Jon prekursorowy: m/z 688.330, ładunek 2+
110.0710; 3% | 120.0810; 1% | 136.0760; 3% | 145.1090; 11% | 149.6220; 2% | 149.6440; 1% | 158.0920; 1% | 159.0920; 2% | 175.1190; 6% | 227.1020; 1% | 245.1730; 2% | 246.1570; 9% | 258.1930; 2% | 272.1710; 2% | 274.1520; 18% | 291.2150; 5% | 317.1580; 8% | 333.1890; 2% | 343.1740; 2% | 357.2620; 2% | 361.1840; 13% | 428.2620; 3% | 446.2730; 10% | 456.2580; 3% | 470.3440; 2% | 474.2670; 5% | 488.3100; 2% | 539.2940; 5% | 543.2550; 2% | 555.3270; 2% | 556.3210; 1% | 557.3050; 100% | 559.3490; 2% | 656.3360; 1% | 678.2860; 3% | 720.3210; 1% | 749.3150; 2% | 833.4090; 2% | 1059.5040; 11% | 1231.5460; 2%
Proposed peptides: {"[+144.1021]-GDPELQAWC[+57.0215]R": "strong, 90%"}
Chemical formula: C56[13C]3H90N17[15N]O18S
Calculated mass: 1374.6472 Da
Matched intensity: 18%
Bonds covered: 4 of 9
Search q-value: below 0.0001
From protein: Polyunsaturated fatty acid lipoxygenase ALOX12 (Alox12, P39655)
Residues: 491-500
Neutral mass: 1374.645 Da
Fragment ions: 175.1190 y1 | 720.3210 y5 | 833.4090 y6 | 1059.5040 y8 | 317.1580 b2 | 543.2550 b4 | 656.3360 b5 | 158.0920 y1-NH3 | 159.0920 imm. W | 145.1090 tag ion

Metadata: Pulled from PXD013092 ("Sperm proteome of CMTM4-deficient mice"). The sample material stems from Mus musculus. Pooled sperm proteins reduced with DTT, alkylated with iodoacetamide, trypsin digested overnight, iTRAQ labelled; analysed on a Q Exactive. The sample: material: sperm; itraq mix: Cmtm4 knockout and wild type. Peptides were generated by digestion with trypsin. The instrument in this experiment was Q Exactive.